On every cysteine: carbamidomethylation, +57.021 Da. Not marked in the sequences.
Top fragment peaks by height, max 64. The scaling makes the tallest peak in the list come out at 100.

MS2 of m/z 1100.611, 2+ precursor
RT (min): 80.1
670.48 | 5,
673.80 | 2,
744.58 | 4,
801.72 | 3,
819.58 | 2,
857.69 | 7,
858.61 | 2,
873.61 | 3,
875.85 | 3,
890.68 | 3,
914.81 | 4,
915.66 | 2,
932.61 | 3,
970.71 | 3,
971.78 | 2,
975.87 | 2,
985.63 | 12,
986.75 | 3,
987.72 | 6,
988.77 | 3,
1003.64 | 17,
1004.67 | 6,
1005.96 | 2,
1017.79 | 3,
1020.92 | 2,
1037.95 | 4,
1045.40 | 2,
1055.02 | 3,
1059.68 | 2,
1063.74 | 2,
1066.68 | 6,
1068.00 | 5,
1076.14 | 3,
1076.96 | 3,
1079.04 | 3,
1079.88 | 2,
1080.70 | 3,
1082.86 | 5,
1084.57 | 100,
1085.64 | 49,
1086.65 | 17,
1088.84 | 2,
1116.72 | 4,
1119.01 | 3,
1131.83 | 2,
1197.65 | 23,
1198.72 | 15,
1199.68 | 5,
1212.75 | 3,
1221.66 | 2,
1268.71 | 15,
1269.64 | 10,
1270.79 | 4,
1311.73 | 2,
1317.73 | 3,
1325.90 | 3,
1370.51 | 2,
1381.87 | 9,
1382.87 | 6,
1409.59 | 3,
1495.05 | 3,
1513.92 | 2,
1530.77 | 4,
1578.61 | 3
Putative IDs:
1. LQTYVTLLALPSTEPDGLLR (prob. 90%)
Chemical formula: C100H166N24O31
Monoisotopic mass: 2199.2151 Da
Matched intensity: 64%
Bond coverage: 5 of 19
Protein: Protein phosphatase 1 regulatory subunit 21 (Ppp1r21, Q3TDD9)
Residues: 398-417
Species: Mus musculus
Residues whose order the peaks leave open: L1-L7, P11-E14, P15-R20
Peak annotations: [(670.48, "y(6)"), (1084.57, "y(10)"), (1197.65, "y(11)"), (1268.71, "y(12)"), (1381.87, "y(13)"), (819.58, "b(7)"), (932.61, "b(8)"), (1003.64, "b(9)"), (1116.72, "b(10)"), (1066.68, "y(10)-18"), (985.63, "b(9)-18"), (1513.92, "b(14)-17"), (1004.67, "b(9) 13C"), (1085.64, "y(10) 13C"), (1198.72, "y(11) 13C"), (1269.64, "y(12) 13C"), (1382.87, "y(13) 13C")]

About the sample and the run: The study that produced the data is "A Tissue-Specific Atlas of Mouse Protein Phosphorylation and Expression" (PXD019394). Species of origin: Mus musculus. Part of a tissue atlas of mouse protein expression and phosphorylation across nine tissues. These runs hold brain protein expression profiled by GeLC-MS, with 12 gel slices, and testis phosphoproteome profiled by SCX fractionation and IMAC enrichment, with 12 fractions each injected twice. Conditions of this sample: run type: fraction series; material: brain; extract: whole proteome, in-gel tryptic digest; fraction: 5. Protease used: trypsin. Instrument and fragmentation method: LTQ Orbitrap, CID. MS2 resolution: low (0.5 m/z tolerance).